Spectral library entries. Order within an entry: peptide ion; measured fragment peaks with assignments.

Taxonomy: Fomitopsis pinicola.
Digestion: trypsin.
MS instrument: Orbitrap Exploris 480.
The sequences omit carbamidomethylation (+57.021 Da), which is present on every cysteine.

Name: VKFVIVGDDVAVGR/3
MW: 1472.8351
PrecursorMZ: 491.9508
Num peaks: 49
120.081 29 F immonium
129.103 41
136.075 15
142.123 12
143.118 12
147.114 17
152.108 8
158.092 12 y1-NH3
160.849 8
167.054 7
171.112 8
175.119 26 y1
185.164 10
187.108 9
187.143 38
200.138 10
201.124 34
215.114 9 y2-NH3
215.138 17
226.532 25
226.564 60
228.136 11 int(AVG)
229.122 9
232.141 26 y2
247.145 11
283.184 7
331.210 27 y3
361.221 11
375.240 8 b3
387.152 11 int(VGDD)
402.246 100 y4
402.982 13
403.242 31
420.995 24
428.289 36
488.323 10 int(KFVI)
499.809 7
501.314 22 y5
516.320 17
541.375 16
587.392 19 b5
604.306 24
616.336 20 y6
731.367 11 y7
768.501 27
788.396 34 y8
870.543 8
973.524 12
1246.681 8 y12
Certainty: confident

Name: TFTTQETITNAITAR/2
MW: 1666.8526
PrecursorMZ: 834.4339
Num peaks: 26
120.081 8 F immonium
129.102 6
136.076 18
175.119 17 y1
221.129 39 a2
226.551 100
249.124 17 b2
258.109 7 int(QE)
258.832 6
261.005 7
280.809 6
332.160 11 b3-H2O
529.294 7
645.368 15 y6
746.416 31 y7
859.504 20 y8
860.486 10
919.448 14
960.550 38 y9
1089.596 44 y10
1090.584 19
1205.591 9
1217.663 19 y11
1218.646 11
1318.695 17 y12
1419.743 12 y13
Certainty: confident